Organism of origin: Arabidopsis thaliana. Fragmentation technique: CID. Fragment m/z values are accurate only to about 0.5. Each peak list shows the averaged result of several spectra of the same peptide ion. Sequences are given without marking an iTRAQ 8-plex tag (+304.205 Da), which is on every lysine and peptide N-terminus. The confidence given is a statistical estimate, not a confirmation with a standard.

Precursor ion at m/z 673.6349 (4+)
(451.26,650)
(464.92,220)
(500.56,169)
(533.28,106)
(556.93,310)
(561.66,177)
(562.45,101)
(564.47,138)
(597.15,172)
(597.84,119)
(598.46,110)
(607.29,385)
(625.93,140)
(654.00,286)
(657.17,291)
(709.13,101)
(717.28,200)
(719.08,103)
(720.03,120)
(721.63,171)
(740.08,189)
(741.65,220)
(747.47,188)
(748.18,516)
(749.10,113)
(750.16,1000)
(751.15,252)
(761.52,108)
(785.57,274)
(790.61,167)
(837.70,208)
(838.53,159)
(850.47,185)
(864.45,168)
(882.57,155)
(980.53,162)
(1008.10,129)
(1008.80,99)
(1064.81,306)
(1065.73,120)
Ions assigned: 750.16 = y11 2+; 451.26 = y1; 607.29 = y8 2+; 556.93 = y7 2+; 1064.81 = b17 2+; 657.17 = y9 2+; 785.57 = y12 2+; 464.92 = y5 2+; 717.28 = b4; 740.08 = b11 2+; 850.47 = y13 2+; 721.63 = y10 2+; 500.56 = y11 3+ or y6 2+; 864.45 = b5; 790.61 = b12 2+; 882.57 = b14 2+; 625.93 = b9 2+; 564.47 = y2; 1008.10 = b16 2+; 533.28 = b2
Peptide matches:
#1 DILAFEEAGEVTIANHLLK - 99%
Formula: C108[13C]14H199N29[15N]2O36
Calculated monoisotopic mass: 2690.5104 Da